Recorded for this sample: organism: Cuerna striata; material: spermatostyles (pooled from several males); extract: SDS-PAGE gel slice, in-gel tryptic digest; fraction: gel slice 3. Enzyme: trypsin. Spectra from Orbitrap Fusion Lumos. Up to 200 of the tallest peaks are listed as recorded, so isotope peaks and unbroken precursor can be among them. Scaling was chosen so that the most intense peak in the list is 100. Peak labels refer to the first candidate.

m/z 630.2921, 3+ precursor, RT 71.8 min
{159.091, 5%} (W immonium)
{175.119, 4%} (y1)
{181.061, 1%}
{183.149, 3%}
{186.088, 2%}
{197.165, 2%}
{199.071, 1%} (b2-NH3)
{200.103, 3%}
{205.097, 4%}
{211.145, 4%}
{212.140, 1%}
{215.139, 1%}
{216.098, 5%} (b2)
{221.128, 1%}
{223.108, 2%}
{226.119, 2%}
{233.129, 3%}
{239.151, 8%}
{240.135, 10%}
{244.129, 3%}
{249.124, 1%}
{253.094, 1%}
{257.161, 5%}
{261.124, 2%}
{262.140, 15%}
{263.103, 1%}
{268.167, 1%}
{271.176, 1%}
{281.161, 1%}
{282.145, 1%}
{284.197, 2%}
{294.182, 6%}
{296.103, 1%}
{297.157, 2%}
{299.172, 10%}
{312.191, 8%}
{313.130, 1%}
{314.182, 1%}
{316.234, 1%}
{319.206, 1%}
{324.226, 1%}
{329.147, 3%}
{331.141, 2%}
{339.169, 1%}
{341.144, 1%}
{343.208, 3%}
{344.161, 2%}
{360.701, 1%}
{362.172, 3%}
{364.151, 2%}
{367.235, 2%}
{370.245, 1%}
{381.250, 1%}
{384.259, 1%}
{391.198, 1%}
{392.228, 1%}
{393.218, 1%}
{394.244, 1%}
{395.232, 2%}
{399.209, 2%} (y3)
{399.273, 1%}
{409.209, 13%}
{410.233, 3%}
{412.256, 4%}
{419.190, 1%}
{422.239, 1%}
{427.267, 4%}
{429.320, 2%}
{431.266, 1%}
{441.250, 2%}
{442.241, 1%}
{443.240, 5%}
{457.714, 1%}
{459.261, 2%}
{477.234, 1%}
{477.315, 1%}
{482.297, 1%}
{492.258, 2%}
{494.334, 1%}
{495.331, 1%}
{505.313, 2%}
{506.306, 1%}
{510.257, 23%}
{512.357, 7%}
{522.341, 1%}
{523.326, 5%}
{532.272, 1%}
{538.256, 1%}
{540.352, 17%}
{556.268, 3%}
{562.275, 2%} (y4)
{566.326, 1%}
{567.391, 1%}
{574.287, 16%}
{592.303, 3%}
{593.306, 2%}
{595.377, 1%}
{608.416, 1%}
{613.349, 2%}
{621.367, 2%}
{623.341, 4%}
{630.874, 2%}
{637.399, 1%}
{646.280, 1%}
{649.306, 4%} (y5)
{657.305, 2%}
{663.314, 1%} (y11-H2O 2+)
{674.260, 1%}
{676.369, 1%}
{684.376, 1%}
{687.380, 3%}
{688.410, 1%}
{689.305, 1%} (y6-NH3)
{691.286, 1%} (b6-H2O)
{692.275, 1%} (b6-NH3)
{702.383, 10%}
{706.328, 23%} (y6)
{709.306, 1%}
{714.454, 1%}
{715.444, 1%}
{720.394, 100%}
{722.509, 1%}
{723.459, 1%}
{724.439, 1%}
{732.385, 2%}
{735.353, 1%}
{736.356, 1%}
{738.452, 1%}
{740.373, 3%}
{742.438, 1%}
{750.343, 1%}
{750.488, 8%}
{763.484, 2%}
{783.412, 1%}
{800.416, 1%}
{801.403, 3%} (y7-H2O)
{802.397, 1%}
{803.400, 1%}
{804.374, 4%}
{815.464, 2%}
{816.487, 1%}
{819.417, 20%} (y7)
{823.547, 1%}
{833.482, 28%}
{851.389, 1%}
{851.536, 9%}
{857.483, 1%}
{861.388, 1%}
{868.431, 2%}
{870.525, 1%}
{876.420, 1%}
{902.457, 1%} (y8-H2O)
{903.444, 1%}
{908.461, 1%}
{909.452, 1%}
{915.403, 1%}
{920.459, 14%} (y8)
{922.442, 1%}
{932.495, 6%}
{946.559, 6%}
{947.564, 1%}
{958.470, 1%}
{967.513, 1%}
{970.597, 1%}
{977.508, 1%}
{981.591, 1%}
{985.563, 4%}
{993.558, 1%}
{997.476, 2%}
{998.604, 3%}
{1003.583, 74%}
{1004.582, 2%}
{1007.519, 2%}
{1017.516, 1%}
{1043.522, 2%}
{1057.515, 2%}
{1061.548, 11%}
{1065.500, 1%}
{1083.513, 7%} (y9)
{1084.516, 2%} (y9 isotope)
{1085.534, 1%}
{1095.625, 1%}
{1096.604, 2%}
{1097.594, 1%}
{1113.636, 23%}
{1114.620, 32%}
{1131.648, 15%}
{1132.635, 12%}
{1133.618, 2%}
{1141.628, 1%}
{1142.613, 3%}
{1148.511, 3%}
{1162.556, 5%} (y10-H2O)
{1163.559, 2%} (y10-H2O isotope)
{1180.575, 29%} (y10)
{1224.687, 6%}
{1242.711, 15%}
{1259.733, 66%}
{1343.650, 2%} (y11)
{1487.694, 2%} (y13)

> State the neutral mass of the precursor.
M = (m/z − 1.00728) × 3 = 1887.854 Da.

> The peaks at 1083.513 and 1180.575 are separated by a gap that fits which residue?
Measured gap 97.062 versus residue mass 97.053: a match to proline (P).

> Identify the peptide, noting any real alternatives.
TNWGSYPYTLGSYSHR (prob. 99%)
Likely also present: KQGLLPLTFDK [z=2] - 257.161 b2, 262.140 y2, 314.182 b3, 409.209 y3, 427.267 b4, 510.257 y4, 540.352 b5, 623.341 y5, 637.399 b6, 720.394 y6, 750.488 b7, 833.482 y7, 851.536 b8, 946.559 y8, 998.604 b9, 1003.583 y9, 1113.636 b10, 1131.648 y10